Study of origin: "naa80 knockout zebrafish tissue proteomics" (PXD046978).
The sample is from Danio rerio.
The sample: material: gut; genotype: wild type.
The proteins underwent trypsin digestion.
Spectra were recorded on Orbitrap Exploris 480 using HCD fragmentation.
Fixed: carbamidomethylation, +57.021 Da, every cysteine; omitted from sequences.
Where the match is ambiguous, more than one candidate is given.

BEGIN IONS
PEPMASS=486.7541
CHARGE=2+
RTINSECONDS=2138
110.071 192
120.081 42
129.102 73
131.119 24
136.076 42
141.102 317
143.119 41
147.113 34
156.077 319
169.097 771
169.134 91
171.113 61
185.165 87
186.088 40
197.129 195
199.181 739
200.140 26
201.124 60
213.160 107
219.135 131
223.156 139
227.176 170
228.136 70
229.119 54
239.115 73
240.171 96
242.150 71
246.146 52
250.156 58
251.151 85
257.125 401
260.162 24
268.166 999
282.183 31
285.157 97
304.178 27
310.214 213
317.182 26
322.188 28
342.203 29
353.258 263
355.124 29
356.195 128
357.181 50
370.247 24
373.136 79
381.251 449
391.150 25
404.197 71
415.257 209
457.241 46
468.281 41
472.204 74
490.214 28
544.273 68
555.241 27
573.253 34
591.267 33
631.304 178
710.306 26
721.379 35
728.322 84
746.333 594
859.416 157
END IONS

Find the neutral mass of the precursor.
It is 971.494 Da, since (m/z − 1.00728) × 2 gives that value.

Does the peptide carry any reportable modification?
Negative.

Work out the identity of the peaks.
y1: 156.077
y2: 257.125
y3: 356.195
y4: 457.241
y5: 544.273
y6: 631.304
y7: 746.333
y8: 859.416
b2: 227.176
b3: 342.203
y2-H2O: 239.115
y7-H2O: 728.322
a2: 199.181
imm H: 110.071

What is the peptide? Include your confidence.
1. LLDSSTVTH - 0.99

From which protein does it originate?
Proteasome subunit alpha type (psma6a, Q7SXN6), residues 60 to 68 (not unique: other genes encoding it, 1).

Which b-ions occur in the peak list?
b2 and b3.

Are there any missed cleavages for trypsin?
Zero missed sites.